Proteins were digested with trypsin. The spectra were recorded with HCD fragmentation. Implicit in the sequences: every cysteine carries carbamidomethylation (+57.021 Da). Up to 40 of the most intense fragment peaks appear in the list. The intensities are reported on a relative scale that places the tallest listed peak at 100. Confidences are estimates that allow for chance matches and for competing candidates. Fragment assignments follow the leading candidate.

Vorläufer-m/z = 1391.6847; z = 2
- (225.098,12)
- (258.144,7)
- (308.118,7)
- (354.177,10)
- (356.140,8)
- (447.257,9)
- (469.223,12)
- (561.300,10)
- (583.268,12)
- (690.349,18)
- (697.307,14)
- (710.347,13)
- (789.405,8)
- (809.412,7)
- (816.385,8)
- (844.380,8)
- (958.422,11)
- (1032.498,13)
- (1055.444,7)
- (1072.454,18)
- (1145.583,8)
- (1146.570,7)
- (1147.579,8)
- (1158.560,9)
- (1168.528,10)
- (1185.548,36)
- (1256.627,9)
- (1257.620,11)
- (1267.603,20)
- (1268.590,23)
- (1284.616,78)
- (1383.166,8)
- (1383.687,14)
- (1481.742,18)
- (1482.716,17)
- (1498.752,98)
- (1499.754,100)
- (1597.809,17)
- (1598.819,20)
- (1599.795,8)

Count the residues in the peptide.
24 residues in total.

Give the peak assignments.
447.257	y4+
561.300	y5+ +N
690.349	y6+ +E
789.405	y7+ +V
1032.498	y9+ +NE
1145.583	y10+ +L
1498.752	y13+ +PQQ
1597.809	y14+ +V
225.098	b2+ +HS
356.140	b3+ +M
469.223	b4+ +L
583.268	b5+ +N
697.307	b6+ +N
844.380	b7+ +F
958.422	b8+ +N
1185.548	b10+ +NI
1284.616	b11+ +V
258.144	y2-NH3+
1383.687	y12-H2O+
1055.444	b9-NH3+
1168.528	b10-NH3+
816.385	a7+
1256.627	a11+
1383.166	prec-NH3++
354.177	internal PQQ
710.347	internal PQQLNE
1257.620	a11+ isotope
1499.754	y13+ isotope
1598.819	y14+ isotope

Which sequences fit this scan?
HSMLNNFNNIVPQQLNEVENTAQK, high

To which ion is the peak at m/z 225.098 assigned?
The identity of the m/z 225.098 peak is b2+: the first 2 residues (HS), charge 1+.

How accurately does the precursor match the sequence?
Calculated m/z: 1391.6825; error: +1.6 ppm.

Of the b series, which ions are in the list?
b2, b3, b4, b5, b6, b7, b8, b10 and b11.

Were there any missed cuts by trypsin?
Zero.